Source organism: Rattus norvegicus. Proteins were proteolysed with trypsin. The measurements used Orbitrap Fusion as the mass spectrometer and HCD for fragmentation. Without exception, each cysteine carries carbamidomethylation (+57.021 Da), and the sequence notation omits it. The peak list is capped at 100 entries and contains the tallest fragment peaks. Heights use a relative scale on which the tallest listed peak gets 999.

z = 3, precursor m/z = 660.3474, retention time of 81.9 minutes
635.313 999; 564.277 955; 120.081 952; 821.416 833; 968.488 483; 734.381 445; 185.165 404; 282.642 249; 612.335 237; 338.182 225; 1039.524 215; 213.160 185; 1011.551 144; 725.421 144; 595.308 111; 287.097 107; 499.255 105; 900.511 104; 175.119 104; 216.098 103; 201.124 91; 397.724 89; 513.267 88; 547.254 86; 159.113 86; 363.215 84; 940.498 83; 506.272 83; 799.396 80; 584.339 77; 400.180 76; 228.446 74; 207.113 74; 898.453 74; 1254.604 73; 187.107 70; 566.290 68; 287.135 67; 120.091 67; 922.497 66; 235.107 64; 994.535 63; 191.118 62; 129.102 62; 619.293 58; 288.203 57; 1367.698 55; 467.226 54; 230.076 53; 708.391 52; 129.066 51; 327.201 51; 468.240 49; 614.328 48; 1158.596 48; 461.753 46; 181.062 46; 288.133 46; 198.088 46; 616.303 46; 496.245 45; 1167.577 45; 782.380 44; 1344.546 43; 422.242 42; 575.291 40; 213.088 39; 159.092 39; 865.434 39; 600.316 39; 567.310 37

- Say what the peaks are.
  635.313 (y5) | 564.277 (y4) | 120.081 (immonium F) | 821.416 (y7) | 968.488 (y8) | 734.381 (y6) | 185.165 (a2) | 282.642 (y4^2) | 612.335 (b6) | 338.182 (y2) | 1039.524 (y9) | 213.160 (b2) | 1011.551 (b10) | 725.421 (b7) | 595.308 (b6-NH3) | 287.097 (internal NDG) | 499.255 (b5) | 175.119 (y1) | 216.098 (internal SQ) | 201.124 (internal LS) | 547.254 (y4-NH3) | 159.113 (internal SV-CO) | 940.498 (b9) | 584.339 (a6) | 400.180 (internal NDGI) | 207.113 (internal FS-CO) | 1254.604 (y11) | 187.107 (internal SV) | 287.135 (internal SQA) | 922.497 (b9-H2O) | 235.107 (internal FS) | 994.535 (b10-NH3) | 619.293 (y11-NH3^2) | 1367.698 (y12) | 467.226 (y3) | 230.076 (internal ND) | 708.391 (b7-NH3) | 327.201 (b3) | 1158.596 (b11) | 198.088 (internal SQ-H2O) | 1167.577 (y10) | 575.291 (y10-H2O^2)

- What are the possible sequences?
  LVNDGILSQAFSVAPEYR
Match probability: 0.99
Lower-ranked matches: none in contention

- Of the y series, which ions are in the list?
  y1, y2, y3, y4, y5, y6, y7, y8, y9, y10, y11 and y12.

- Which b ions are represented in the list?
  b2, b3, b5, b6, b7, b9, b10 and b11.

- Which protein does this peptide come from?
  Diacylglycerol lipase-beta (Daglb, P0C1S9), residues 419 to 436.

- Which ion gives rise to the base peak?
  The signal at m/z 635.313 corresponds to y5, namely the last 5 residues (APEYR), charge 1+.